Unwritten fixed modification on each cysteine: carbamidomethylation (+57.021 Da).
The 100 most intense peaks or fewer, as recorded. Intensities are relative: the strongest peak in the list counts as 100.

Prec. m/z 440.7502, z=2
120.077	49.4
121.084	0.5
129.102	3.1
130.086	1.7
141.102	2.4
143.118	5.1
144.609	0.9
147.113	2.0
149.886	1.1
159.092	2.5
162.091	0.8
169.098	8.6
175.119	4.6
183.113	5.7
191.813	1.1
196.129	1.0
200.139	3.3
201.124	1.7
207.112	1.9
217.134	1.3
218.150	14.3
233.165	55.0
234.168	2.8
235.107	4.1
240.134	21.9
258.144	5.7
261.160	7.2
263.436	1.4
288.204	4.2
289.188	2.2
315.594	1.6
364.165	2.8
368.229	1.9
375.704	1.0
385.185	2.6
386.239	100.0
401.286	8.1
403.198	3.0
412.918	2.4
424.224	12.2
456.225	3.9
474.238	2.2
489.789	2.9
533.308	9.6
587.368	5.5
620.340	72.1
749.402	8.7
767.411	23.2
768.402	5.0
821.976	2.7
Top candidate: LFSFPAAK
Assignment confidence: almost certain, 99%
PTMs: none; Theoretical neutral mass: 879.4854 Da; Error: +0.5 ppm; Bond coverage: 7 of 7; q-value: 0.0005; Residues the ladder does not order: none
Fragment matches: y1 at 147.113, y2 at 218.150, y3 at 289.188, y4 at 386.239, y5 at 533.308, y6 at 620.340, y7 at 767.411, b2 at 261.160, y1-H2O at 129.102, y1-NH3 at 130.086, y2-H2O at 200.139, y2-NH3 at 201.124, y4-H2O at 368.229, y7-H2O at 749.402, a2 at 233.165, internal PA-CO at 141.102, internal PA at 169.098, internal FS-CO at 207.112, internal FS at 235.107, internal PAA at 240.134, internal SFPA at 403.198, a2 M+1 at 234.168

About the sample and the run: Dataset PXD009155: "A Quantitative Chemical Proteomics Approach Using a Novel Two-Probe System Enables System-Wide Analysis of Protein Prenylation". Organisms in this study: Homo sapiens and Mus musculus. Proteolysis: trypsin. For these measurements the instrument was Q Exactive.